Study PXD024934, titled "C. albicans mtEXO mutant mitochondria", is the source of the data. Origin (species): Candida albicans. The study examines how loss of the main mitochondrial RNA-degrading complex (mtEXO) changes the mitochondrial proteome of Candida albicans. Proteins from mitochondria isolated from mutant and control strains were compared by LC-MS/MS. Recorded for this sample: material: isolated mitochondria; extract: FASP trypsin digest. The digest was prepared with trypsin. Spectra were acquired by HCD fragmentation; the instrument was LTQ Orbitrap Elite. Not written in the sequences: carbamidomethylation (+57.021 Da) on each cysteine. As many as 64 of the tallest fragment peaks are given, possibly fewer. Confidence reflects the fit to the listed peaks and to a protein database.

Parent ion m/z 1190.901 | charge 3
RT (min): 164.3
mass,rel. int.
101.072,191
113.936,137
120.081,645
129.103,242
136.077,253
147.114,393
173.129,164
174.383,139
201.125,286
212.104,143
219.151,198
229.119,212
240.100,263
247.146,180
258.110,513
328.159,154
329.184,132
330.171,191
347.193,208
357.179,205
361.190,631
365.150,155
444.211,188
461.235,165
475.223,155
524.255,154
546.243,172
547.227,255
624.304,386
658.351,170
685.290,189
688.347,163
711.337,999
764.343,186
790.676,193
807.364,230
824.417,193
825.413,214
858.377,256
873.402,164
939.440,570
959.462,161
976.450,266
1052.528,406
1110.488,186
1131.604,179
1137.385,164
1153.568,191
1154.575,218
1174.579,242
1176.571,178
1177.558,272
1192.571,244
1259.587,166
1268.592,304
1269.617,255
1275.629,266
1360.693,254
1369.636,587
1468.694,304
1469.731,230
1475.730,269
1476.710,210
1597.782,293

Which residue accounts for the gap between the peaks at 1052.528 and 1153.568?
Peak-to-peak difference 101.040; matches threonine (T), residue mass 101.048.

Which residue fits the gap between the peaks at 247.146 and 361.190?
Gap of 114.044 observed, consistent with residue mass 114.043 for asparagine (N).

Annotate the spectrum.
147.114,y1 +K
347.193,y3 +AE
461.235,y4 +N
624.304,y5 +Y
711.337,y6 +S
824.417,y7 +I
939.440,y8 +D
1052.528,y9 +I
1153.568,y10 +T
1268.592,y11 +D
1369.636,y12 +T
1468.694,y13 +V
1597.782,y14 +E
247.146,b2 +VF
361.190,b3 +N
688.347,b6 +VNN
1259.587,b11
129.103,y1-H2O
329.184,y3-H2O
330.171,y3-NH3
444.211,y4-NH3
219.151,a2
173.129,int VT-CO
201.125,int VT
229.119,int ID
240.100,int QE-H2O
258.110,int QE
357.179,int QEV
101.072,imm(Q)
120.081,imm(F)
136.077,imm(Y)
1154.575,y10 13C

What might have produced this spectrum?
VFNVNNNDNIDTIDSGLQEVTDTIDISYNAEK
Confidence in the match: very strong

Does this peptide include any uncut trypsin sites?
No, none.

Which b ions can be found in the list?
b2, b3, b6 and b11.